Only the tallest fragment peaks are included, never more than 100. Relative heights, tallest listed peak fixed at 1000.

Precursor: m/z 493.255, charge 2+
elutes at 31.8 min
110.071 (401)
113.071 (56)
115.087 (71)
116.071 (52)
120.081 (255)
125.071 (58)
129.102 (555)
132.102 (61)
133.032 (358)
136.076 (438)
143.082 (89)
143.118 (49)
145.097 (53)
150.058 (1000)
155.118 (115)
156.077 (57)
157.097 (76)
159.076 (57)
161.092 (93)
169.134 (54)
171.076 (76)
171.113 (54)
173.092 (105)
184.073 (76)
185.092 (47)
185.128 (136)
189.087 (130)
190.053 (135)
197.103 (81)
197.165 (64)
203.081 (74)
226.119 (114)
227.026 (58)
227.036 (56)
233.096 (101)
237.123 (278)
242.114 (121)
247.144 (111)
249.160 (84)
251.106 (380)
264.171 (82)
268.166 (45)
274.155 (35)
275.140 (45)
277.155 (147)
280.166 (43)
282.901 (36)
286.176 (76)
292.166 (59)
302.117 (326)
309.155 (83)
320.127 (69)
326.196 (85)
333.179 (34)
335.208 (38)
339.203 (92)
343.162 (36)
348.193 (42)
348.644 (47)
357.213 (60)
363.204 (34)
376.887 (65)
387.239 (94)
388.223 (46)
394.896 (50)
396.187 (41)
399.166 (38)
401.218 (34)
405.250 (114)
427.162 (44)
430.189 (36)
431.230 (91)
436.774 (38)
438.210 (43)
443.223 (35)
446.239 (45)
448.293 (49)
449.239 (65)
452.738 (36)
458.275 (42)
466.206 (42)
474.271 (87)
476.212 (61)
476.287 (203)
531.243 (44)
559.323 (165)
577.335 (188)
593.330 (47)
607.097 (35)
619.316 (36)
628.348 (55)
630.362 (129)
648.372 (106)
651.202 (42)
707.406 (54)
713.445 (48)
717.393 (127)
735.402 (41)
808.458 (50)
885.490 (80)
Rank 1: KYLATASTM
Confidence: almost certain, 99%
Other contenders: nothing close
Formula: C43H72N10O14S
Theoretical neutral mass: 984.4950 Da
From protein: Myelin basic protein (MBP, P02686)
Residues: 147-155
Precursor neutral mass: 984.495 Da
Annotation: 150.06 y1, 136.08 Imm-Y, 251.11 y2, 476.29 b4, 577.34 b5, 559.32 b5-18, 630.36 b6-18, 717.39 b7-18, 405.25 b3, 648.37 b6, 233.10 y2-18, 387.24 b3-18, 264.17 a2, 286.18 LAT internal, 320.13 y3-18, 449.24 YLAT internal, 357.21 LATA internal, 292.17 b2, 707.41 a7, 448.29 a4, 388.22 b3-17, 268.17 LAT-18 internal, 275.14 b2-17, 280.17 b5-18^2, 348.19 YLA internal, 458.28 b4-18, 735.40 b7, 274.16 b2-18

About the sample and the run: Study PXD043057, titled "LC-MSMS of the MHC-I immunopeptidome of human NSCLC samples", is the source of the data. Species of origin: Homo sapiens. The peptides were not produced by a protease digestion step. For these measurements the instrument was orbitrap.